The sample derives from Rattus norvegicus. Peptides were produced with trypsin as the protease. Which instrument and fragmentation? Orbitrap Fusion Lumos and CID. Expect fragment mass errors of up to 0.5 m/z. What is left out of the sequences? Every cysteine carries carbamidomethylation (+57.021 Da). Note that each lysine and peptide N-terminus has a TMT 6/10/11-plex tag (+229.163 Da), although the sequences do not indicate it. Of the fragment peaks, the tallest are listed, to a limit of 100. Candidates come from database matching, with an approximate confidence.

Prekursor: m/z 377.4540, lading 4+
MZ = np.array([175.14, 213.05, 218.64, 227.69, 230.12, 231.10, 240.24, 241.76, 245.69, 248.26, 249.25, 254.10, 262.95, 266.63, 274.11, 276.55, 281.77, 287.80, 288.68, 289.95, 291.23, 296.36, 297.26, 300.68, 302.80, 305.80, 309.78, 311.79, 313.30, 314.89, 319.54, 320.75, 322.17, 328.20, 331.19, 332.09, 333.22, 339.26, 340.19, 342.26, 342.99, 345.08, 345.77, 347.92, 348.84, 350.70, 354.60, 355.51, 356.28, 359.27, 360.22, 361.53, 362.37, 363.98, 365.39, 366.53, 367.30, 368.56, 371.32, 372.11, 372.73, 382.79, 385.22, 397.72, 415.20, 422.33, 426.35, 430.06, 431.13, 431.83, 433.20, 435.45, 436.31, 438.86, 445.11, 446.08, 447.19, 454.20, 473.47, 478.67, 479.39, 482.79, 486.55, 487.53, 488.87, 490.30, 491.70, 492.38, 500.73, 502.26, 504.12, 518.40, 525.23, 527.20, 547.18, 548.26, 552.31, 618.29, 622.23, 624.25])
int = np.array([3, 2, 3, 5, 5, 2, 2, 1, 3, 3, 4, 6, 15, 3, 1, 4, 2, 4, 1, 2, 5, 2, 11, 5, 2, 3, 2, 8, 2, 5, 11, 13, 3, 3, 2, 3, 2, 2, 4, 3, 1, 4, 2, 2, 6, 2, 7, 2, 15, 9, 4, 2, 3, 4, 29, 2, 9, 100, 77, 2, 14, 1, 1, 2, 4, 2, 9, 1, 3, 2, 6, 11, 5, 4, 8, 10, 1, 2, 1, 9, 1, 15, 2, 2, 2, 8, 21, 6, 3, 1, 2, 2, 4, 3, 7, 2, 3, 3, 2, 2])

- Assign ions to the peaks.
  y1 (175.14), y4 (446.08), y5 (547.18), y6 (618.29), y9 2+ (435.45), y10 2+ (491.70), b1 (367.30), b3 (525.23), b3 2+ (262.95), b4 2+ (319.54), b7 3+ (297.26), y10-H2O 2+ (482.79), y9-H2O 2+ or a2 (426.35), y4 iso1 (447.19), y5 iso1 (548.26)

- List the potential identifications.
  HSALGGHATGVDR
Confidence in the match: fairly high, 95%

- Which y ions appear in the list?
  y1, y4, y5, y6, y9 and y10.

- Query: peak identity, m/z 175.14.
  Identity of m/z 175.14: y1 - the last residue (R), charge 1+.

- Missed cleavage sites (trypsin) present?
  No, none.

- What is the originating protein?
  SEC23-interacting protein (Sec23ip, A6IA18), residues 500 to 512.